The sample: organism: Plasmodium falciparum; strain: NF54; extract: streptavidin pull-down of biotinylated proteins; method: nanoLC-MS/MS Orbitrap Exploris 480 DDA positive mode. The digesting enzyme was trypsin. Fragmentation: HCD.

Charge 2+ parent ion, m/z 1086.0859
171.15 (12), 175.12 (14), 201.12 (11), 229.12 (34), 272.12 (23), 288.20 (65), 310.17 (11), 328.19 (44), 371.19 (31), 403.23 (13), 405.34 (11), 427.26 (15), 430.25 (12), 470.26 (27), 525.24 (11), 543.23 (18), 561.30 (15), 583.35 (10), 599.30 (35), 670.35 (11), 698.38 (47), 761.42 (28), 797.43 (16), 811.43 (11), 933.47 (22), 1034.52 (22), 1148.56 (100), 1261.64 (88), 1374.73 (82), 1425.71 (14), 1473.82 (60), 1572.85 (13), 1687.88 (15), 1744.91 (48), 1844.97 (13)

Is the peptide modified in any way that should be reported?
No.

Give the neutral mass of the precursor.
2170.157 Da, the result of (m/z minus 1.00728) times 2.

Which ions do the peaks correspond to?
| m/z | ion |
|---|---|
| 175.12 | y1 +R |
| 288.20 | y2 +L |
| 403.23 | y3 +D |
| 561.30 | y5 +SA |
| 761.42 | y7 +SI |
| 933.47 | y9 +GD |
| 1034.52 | y10 +T |
| 1148.56 | y11 +N |
| 1261.64 | y12 +I |
| 1374.73 | y13 +L |
| 1473.82 | y14 +V |
| 1572.85 | y15 +V |
| 1687.88 | y16 +D |
| 1744.91 | y17 +G |
| 229.12 | b2 +EV |
| 328.19 | b3 +V |
| 427.26 | b4 +V |
| 599.30 | b6 +GD |
| 698.38 | b7 +V |
| 310.17 | b3-H2O |
| 201.12 | a2 |
| 272.12 | internal VGD |
| 371.19 | internal VVGD |

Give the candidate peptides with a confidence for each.
  EVVVGDVVLINTGDSISADLR	99%

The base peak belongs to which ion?
Ion y11 is the peak at m/z 1148.56: the last 11 residues (NTGDSISADLR), charge 1+.

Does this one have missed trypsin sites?
Zero.

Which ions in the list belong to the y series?
y1, y2, y3, y5, y7, y9, y10, y11, y12, y13, y14, y15, y16 and y17.